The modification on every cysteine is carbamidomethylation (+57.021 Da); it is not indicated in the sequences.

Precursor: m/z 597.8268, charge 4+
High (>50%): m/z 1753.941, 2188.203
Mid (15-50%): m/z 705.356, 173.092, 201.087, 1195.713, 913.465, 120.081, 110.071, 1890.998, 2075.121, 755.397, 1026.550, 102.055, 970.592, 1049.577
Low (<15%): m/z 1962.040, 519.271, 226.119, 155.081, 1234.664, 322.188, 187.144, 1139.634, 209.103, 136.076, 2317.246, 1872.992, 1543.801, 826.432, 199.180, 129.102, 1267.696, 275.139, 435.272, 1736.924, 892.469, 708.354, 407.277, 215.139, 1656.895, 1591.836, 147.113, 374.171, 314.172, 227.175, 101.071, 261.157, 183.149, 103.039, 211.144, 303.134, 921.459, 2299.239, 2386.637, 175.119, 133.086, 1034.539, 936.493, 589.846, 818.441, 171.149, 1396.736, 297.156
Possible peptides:
* AEILAHPLFEQLLSAHVACLR (99%)
Calculated mass: 2387.2784 Da
Error: -0.1 ppm
Backbone bonds with an ion: 17 of 20
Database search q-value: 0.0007
Fragment ions: 101.071 (imm(Q)), 102.055 (imm(E)), 110.071 (imm(H)), 120.081 (imm(F)), 173.092 (a2+), 175.119 (y1+), 183.149 (internal-PL-CO), 199.180 (internal-IL-CO), 201.087 (b2+), 209.103 (internal-AH), 211.144 (internal-PL), 227.175 (internal-IL), 261.157 (internal-LF), 314.172 (b3+), 322.188 (internal-LAH), 435.272 (internal-ILAH), 519.271 (y4+), 755.397 (y6+), 826.432 (y7+), 913.465 (y8+), 1026.550 (y9+), 1139.634 (y10+), 1267.696 (y11+), 1396.736 (y12+), 1543.801 (y13+), 1656.895 (y14+), 1736.924 (y15-NH3+), 1753.941 (y15+), 1872.992 (y16-H2O+), 1890.998 (y16+), 1962.040 (y17+), 2075.121 (y18+), 2188.203 (y19+), 2299.239 (y20-H2O+), 2317.246 (y20+)

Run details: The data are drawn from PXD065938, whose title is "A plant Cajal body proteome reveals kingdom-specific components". Species of origin: Nicotiana benthamiana. Experimental condition: material: leaf nuclear fractions and isolated Cajal bodies; extract: fluorescence-activated sorted nuclei and particles, crosslink reversed; method: label-free, Orbitrap Exploris 480, top20 HCD; pooled peak list. The digestion used trypsin. Processing: isotope clusters collapsed and converted to charge 1; other peaks left as measured.